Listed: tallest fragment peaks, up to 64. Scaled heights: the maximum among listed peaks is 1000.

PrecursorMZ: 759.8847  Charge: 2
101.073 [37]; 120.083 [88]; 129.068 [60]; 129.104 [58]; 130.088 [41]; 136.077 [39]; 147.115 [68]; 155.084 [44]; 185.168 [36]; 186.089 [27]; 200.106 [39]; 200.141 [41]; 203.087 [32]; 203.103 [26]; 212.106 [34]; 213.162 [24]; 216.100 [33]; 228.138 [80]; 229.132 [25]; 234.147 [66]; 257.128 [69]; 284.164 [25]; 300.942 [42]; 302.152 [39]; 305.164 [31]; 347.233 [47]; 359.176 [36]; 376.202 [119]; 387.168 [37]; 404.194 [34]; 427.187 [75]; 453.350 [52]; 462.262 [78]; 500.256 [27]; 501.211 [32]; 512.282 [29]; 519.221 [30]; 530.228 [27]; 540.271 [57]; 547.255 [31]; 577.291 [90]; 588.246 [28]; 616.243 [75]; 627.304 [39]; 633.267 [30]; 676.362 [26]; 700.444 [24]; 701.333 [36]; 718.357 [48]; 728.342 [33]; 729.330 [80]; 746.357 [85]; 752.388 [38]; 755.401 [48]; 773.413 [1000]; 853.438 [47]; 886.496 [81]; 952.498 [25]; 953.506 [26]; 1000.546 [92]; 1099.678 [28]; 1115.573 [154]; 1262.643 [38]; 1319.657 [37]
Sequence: AGAGFN[Deamidated]NIPVDDLSK
Estimated confidence: very high
Modified residues: deamidation on N6
Error: +12.3 ppm
Share of listed intensity explained: 78%
Measured neutral mass: 1517.755 Da
Order taken from the database: A1-G2
Annotation: a2 (101.073), F immonium (120.083), b2 (129.068), y1-H2O (129.104), y1-NH3 (130.088), y1 (147.115), int(GAG) (186.089), b3 (200.106), int(NI-CO) (200.141), int(NI) (228.138), a4 (229.132), y2 (234.147), b4 (257.128), y3 (347.233), a5 (376.202), b5 (404.194), int(PVDD) (427.187), y4 (462.262), b6-H2O (501.211), b6 (519.221), int(PVDDL) (540.271), y5 (577.291), b7-NH3 (616.243), int(PVDDLS) (627.304), b7 (633.267), y6 (676.362), a8 (718.357), b8-H2O (728.342), b8-NH3 (729.330), b8 (746.357), y7-H2O (755.401), y7 (773.413), y8 (886.496), y9 (1000.546), y10 (1115.573), y11 (1262.643), y12 (1319.657)

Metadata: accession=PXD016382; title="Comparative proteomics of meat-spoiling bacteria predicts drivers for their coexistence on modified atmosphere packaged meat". Digestion of the proteins employed trypsin. Fragmentation: HCD; instrument: Q Exactive HF-X.